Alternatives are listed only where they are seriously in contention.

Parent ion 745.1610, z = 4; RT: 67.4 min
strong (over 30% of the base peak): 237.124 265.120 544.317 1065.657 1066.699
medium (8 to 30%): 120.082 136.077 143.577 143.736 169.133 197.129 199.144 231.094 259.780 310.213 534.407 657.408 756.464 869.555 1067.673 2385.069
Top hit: TYLNFDKVETLGTSTEIPVLVLPSGKR [tentative]
Observed mass: 2976.615 Da
Interpreted peaks: 120.082 [immonium F], 136.077 [immonium Y], 169.133 [PV-CO internal], 197.129 [PV internal], 237.124 [a2], 265.120 [b2], 310.213 [IPV internal], 544.317 [y5], 657.408 [y6], 756.464 [y7], 869.555 [y8], 1065.657 [y10]

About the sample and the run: The biological source of the sample is Mycobacterium tuberculosis. Sample conditions: material: cells; medium: Middlebrook 7H9 with OADC; extract: whole-cell lysate, in-gel trypsin digest. For digestion, trypsin was used. Instrument for these spectra: Q Exactive.